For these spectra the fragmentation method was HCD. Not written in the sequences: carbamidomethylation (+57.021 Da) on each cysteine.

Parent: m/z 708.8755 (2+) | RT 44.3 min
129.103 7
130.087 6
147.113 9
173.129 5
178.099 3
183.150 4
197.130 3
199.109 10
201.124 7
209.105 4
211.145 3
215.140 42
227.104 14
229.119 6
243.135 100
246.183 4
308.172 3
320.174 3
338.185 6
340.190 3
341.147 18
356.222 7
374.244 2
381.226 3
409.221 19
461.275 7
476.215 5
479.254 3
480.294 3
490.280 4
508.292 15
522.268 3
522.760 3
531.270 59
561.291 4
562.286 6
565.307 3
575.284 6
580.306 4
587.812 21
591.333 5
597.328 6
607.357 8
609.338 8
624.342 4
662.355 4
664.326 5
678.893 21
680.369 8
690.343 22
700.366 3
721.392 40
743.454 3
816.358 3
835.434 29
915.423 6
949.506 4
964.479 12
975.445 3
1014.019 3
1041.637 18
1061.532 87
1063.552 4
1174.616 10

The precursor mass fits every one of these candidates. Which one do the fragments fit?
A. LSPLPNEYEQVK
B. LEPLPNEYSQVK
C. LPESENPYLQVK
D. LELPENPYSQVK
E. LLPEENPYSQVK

Candidate D. How many b and y ions does each candidate match? 4 for A, 10 for B, 5 for C, 14 for D and 8 for E.

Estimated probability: 0.99
What each peak is: 129.103 [y1-H2O+], 130.087 [y1-NH3+], 147.113 [y1+], 183.150 [internal LP-CO], 199.109 [internal PE-CO], 211.145 [internal LP], 215.140 [a2+], 227.104 [internal PE], 243.135 [b2+], 246.183 [y2+], 340.190 [internal ELP], 341.147 [internal PEN], 356.222 [b3+], 374.244 [y3+], 461.275 [y4+], 476.215 [internal PYSQ], 522.268 [y9-H2O++], 522.760 [y9-NH3++], 531.270 [y9++], 575.284 [internal PYSQV], 587.812 [y10++], 624.342 [y5+], 700.366 [p-NH3++], 721.392 [y6+], 835.434 [y7+], 964.479 [y8+], 1061.532 [y9+], 1174.616 [y10+]